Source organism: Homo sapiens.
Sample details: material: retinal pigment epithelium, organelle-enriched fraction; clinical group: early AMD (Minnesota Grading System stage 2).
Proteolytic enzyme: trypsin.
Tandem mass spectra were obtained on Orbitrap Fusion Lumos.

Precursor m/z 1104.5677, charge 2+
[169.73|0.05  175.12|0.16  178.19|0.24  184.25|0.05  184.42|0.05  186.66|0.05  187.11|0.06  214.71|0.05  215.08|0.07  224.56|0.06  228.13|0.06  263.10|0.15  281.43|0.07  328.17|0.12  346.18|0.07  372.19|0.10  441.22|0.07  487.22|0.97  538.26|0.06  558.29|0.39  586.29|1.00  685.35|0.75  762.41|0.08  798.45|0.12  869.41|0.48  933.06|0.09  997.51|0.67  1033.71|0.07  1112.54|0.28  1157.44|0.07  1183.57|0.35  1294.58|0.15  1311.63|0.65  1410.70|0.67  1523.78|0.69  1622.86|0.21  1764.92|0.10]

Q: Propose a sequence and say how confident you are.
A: (-17.03)-QLFDVVIVQADKPSFFTDR
How sure: 0.99

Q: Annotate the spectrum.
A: 175.12 (y1+); 538.26 (y4+); 869.41 (y7+); 997.51 (y8+); 1112.54 (y9+); 1183.57 (y10+); 1311.63 (y11+); 1410.70 (y12+); 1622.86 (y14+); 372.19 (b3+); 487.22 (b4+); 586.29 (b5+); 685.35 (b6+); 798.45 (b7+); 762.41 (b14++); 558.29 (a5+); 228.13 (internal-VQ); 263.10 (internal-FD)

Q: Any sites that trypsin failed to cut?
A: There are none.

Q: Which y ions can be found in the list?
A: y1, y4, y7, y8, y9, y10, y11, y12 and y14.

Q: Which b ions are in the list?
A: b3, b4, b5, b6, b7 and b14.

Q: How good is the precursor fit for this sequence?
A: Calculation gives m/z 1104.5704, hence an error of -2.5 ppm.